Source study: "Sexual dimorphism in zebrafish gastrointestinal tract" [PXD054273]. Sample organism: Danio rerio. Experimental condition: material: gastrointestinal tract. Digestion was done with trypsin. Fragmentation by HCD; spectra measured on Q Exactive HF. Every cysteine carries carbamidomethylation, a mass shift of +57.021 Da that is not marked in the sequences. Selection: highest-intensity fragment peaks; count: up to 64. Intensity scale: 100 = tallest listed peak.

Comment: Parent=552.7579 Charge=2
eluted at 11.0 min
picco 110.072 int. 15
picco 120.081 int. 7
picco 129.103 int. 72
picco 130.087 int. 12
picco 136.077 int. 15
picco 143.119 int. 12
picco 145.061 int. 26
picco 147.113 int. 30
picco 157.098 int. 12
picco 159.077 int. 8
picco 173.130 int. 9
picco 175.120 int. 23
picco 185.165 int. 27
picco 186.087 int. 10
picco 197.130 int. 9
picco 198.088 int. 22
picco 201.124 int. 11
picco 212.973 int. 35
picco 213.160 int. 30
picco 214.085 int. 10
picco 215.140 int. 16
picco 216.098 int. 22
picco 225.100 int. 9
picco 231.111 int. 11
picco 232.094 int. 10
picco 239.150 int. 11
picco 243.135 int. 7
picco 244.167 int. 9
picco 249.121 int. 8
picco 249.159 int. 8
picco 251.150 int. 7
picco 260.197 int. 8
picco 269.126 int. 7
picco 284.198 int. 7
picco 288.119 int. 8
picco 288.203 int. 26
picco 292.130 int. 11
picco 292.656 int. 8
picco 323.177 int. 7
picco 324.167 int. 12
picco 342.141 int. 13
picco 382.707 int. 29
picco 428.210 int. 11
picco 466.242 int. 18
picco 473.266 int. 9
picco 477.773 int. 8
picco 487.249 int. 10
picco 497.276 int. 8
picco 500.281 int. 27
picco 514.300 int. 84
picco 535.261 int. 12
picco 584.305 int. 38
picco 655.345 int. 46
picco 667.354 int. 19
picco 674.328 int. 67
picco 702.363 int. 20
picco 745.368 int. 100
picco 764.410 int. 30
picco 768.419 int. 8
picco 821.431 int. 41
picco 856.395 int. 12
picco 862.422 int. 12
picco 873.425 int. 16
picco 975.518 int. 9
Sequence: SGSQACPELR
Chance of being right: 99%
Other possibilities: none
Mass error: -1.5 ppm | Matched intensity: 32% | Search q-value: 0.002 | Cleavage: one end was not made by the enzyme
Annotation: b2 (145.061), y1 (175.120), b3-H2O (214.085), b3 (232.094), y2 (288.203), b4-H2O (342.141), y7-H2O(2+) (428.210), y4-NH3 (497.276), y4 (514.300), y5 (674.328), y6 (745.368), y7-NH3 (856.395), y7 (873.425)